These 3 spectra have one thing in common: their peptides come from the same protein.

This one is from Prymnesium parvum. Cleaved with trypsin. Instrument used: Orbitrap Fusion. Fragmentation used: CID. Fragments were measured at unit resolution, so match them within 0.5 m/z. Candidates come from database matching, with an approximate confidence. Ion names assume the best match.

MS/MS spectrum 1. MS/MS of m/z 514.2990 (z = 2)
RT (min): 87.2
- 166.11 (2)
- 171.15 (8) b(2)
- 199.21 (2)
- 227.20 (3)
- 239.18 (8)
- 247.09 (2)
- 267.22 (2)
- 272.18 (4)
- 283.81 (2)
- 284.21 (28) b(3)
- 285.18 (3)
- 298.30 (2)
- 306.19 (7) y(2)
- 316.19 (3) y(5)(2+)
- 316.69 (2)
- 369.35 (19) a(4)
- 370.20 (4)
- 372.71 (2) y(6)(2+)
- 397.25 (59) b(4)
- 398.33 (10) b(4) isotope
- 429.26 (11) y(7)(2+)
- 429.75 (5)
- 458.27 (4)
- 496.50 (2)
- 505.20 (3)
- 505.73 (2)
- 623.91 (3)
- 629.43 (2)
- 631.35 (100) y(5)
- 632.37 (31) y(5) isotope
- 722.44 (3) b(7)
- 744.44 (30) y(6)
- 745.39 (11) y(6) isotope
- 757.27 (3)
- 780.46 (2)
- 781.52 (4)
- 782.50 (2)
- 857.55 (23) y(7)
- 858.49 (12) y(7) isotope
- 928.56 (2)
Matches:
1. VAILPLDMR	99%

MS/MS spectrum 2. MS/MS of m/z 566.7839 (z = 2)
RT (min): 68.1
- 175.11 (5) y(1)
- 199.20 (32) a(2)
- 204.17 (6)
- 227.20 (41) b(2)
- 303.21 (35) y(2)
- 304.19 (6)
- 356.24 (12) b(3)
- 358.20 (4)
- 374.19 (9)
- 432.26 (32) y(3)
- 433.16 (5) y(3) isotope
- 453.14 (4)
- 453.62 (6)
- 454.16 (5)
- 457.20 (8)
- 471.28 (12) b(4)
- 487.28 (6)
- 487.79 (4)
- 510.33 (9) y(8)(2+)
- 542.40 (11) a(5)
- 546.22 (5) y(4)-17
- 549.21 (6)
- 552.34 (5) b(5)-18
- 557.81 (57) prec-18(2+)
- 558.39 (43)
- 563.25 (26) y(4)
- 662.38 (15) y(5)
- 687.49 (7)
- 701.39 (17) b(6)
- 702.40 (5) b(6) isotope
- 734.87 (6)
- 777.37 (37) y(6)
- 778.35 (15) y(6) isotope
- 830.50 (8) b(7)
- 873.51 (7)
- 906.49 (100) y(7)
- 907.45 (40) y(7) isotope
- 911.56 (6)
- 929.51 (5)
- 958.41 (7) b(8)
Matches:
1. LLEDVMEQR	99%

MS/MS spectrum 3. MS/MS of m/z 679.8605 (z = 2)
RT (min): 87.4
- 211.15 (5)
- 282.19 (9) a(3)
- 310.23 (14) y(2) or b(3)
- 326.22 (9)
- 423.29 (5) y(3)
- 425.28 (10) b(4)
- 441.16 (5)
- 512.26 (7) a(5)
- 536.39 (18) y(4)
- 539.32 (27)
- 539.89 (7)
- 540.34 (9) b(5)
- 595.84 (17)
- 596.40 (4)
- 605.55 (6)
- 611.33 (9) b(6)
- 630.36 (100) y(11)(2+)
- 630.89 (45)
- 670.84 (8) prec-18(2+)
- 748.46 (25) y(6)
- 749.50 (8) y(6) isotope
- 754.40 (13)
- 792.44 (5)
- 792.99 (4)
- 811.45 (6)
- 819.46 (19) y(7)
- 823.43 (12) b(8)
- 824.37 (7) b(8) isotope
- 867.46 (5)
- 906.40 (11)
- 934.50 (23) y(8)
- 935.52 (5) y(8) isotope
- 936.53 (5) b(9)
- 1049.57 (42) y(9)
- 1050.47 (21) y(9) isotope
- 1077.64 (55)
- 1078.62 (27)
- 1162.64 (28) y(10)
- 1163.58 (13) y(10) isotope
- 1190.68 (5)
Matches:
1. VPLDDAPDLLYK	99%

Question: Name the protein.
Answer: glycine--tRNA ligase (AB1Y20_018884, A0AB34JPR1).

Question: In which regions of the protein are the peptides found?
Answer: LLEDVMEQR (113-121), VAILPLDMR (533-541), VPLDDAPDLLYK (622-633).

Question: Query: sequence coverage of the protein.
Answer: 30 out of 704 residues (4%).